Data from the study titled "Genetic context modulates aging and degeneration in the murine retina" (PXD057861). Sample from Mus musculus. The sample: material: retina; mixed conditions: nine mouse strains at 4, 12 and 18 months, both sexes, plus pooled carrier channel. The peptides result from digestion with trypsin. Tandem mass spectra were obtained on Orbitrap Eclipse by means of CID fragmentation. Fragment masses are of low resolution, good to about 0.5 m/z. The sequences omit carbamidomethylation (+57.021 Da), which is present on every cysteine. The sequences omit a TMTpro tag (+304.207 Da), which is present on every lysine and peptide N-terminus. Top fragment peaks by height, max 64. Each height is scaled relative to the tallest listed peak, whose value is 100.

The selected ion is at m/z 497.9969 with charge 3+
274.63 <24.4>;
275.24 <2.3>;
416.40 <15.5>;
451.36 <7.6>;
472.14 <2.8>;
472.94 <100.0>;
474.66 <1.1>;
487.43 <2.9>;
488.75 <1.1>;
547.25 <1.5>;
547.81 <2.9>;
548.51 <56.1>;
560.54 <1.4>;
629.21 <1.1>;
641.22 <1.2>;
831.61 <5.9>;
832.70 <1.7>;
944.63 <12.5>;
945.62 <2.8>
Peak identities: 451.36 is y1; 548.51 is y2; 274.63 is y2^2; 831.61 is b5; 416.40 is b5^2; 944.63 is b6; 472.94 is b6^2; 832.70 is b5 13C; 945.62 is b6 13C
Rank 1: VNISLLPK - firm
Modified residues: only the fixed ones
Error: +0.5 ppm
Share of listed intensity explained: 93%
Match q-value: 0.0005
Protein's organism: Mus musculus
Order taken from the database: V1-L5